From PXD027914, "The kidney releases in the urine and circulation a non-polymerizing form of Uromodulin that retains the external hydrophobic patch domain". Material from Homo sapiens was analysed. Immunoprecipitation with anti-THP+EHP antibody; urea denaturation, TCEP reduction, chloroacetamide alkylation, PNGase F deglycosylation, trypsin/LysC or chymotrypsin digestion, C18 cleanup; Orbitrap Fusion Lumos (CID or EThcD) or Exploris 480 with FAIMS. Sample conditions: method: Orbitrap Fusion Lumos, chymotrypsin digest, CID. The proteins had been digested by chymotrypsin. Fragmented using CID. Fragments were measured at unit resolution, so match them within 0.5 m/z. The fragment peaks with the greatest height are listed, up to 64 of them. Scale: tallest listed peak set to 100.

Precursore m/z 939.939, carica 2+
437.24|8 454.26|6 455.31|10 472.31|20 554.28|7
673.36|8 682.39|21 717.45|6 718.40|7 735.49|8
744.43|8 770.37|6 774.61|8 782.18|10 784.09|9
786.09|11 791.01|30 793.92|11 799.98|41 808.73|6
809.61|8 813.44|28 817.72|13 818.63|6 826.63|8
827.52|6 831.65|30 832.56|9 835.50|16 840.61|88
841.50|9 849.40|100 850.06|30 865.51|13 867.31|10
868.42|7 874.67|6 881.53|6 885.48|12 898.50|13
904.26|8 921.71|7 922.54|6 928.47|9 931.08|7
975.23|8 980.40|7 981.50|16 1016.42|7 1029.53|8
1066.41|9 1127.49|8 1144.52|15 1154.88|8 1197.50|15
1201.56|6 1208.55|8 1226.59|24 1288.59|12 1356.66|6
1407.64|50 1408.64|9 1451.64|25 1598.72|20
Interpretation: KNTQPIMN[+0.9840]TN[+0.9840]GSYFVY (90%)
Chemical formula: C84H123N19O28S; Calculated mass: 1877.8506 Da; Share of listed intensity explained: 57%; Neutral mass: 1877.863 Da
Explained peaks: 735.49 y6 | 1066.41 y9 | 1197.50 y10 | 1407.64 y12 | 472.31 b4 | 682.39 b6 | 813.44 b7 | 928.47 b8 | 1029.53 b9 | 1144.52 b10 | 1201.56 b11 | 1288.59 b12 | 1451.64 b13 | 1598.72 b14 | 799.98 b14²⁺ | 849.40 b15²⁺ | 454.26 b4-H2O | 455.31 b4-NH3 | 1127.49 b10-NH3 | 791.01 b14-H2O²⁺ | 840.61 b15-H2O²⁺ | 931.08 p-H2O²⁺ | 1408.64 y12 13C